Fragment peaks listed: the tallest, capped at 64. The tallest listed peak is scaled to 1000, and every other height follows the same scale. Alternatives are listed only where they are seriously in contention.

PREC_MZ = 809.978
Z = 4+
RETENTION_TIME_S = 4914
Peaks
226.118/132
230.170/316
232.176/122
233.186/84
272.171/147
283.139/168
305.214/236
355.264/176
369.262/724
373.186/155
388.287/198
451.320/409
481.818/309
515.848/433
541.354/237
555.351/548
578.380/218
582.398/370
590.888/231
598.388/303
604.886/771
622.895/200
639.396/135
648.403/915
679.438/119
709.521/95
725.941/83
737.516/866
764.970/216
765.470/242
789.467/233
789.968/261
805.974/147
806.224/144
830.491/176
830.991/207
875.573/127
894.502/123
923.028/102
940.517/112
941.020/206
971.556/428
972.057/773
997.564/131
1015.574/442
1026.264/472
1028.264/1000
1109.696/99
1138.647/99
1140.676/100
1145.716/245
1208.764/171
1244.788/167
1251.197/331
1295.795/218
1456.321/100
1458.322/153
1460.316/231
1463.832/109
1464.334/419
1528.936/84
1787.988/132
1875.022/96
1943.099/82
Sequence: (tmtpro)-K(tmtpro)PQFVSPGQMGNIVDK(tmtpro)FK(tmtpro)
Posterior probability: 99%
Could also be: none in contention
Modified residues: a TMTpro tag on the N-terminus, a TMTpro tag on K1, a TMTpro tag on K16 and a TMTpro tag on K18
Elemental formula: C124[13C]28H246N28[15N]8O37S
Calculated monoisotopic mass: 3235.8898 Da
Precursor neutral mass: 3235.883 Da
Peak annotations: {"226.12": "internal-PQ", "283.14": "internal-PGQ", "305.21": "intact tag", "369.26": "b1²⁺", "373.19": "internal-PQF", "451.32": "y1", "481.82": "b3²⁺", "515.85": "y3²⁺", "555.35": "b4²⁺", "598.39": "y2", "604.89": "b5²⁺", "622.90": "y5²⁺", "639.40": "b6-H2O²⁺", "648.40": "b6²⁺", "679.44": "y6²⁺", "709.52": "a1", "737.52": "b1", "764.97": "y8²⁺", "765.47": "y8²⁺ iso1", "789.47": "b9²⁺", "789.97": "b9²⁺ iso1", "830.49": "y9²⁺", "830.99": "y9²⁺ iso1", "923.03": "y11²⁺", "940.52": "b12²⁺", "941.02": "b12²⁺ iso1", "971.56": "y12²⁺", "972.06": "y12²⁺ iso1", "1109.70": "b4", "1145.72": "y4", "1208.76": "b5", "1244.79": "y5", "1295.80": "b6", "1528.94": "y8"}

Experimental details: Proteolysis was carried out with trypsin. Note that the instrument was Orbitrap Fusion Lumos.